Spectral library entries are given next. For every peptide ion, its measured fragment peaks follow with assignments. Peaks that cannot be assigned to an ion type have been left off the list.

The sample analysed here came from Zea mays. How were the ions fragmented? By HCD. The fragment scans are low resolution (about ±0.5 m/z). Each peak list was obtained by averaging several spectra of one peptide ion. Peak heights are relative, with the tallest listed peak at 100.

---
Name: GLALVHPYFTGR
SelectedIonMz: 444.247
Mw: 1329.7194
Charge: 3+
data:
  - {mz: 143.08, intensity: 71, ion: "a_2"}
  - {mz: 157.13, intensity: 10, ion: "y_1-H2O"}
  - {mz: 171.07, intensity: 14, ion: "b_2"}
  - {mz: 175.10, intensity: 6, ion: "y_1"}
  - {mz: 242.21, intensity: 4, ion: "b_3"}
  - {mz: 316.18, intensity: 2, ion: "y_3-NH3"}
  - {mz: 370.88, intensity: 8, ion: "y_6++"}
  - {mz: 430.28, intensity: 14, ion: "y_7-H2O++"}
  - {mz: 439.46, intensity: 12, ion: "y_7++"}
  - {mz: 480.34, intensity: 10, ion: "y_4"}
  - {mz: 481.37, intensity: 2, ion: "y_4 isotope"}
  - {mz: 643.42, intensity: 12, ion: "y_5"}
  - {mz: 644.40, intensity: 4, ion: "y_5 isotope"}
  - {mz: 722.45, intensity: 2, ion: "y_6-H2O"}
  - {mz: 740.46, intensity: 100, ion: "y_6"}
  - {mz: 741.43, intensity: 43, ion: "y_6 isotope"}
  - {mz: 877.50, intensity: 12, ion: "y_7"}
  - {mz: 878.52, intensity: 6, ion: "y_7 isotope"}
  - {mz: 976.56, intensity: 4, ion: "y_8"}
  - {mz: 977.60, intensity: 2, ion: "y_8 isotope"}
Conf.: secure

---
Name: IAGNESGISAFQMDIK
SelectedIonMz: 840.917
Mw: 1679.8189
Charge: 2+
data:
  - {mz: 147.15, intensity: 34, ion: "y_1"}
  - {mz: 185.16, intensity: 28, ion: "b_2"}
  - {mz: 243.16, intensity: 18, ion: "y_2-NH3"}
  - {mz: 375.24, intensity: 28, ion: "y_3"}
  - {mz: 467.28, intensity: 10, ion: "b_5-H2O"}
  - {mz: 506.35, intensity: 23, ion: "y_4"}
  - {mz: 601.42, intensity: 5, ion: "a_7"}
  - {mz: 781.44, intensity: 47, ion: "y_6"}
  - {mz: 782.47, intensity: 11, ion: "y_6 isotope"}
  - {mz: 852.55, intensity: 30, ion: "y_7"}
  - {mz: 939.53, intensity: 100, ion: "y_8"}
  - {mz: 940.53, intensity: 36, ion: "y_8 isotope"}
  - {mz: 1052.68, intensity: 21, ion: "y_9"}
  - {mz: 1053.65, intensity: 9, ion: "y_9 isotope"}
  - {mz: 1109.65, intensity: 45, ion: "y_10"}
  - {mz: 1110.68, intensity: 28, ion: "y_10 isotope"}
  - {mz: 1178.67, intensity: 6, ion: "y_11-H2O"}
  - {mz: 1196.66, intensity: 63, ion: "y_11"}
  - {mz: 1197.66, intensity: 32, ion: "y_11 isotope"}
  - {mz: 1325.73, intensity: 14, ion: "y_12"}
  - {mz: 1326.74, intensity: 7, ion: "y_12 isotope"}
  - {mz: 1496.82, intensity: 11, ion: "y_14"}
Conf.: secure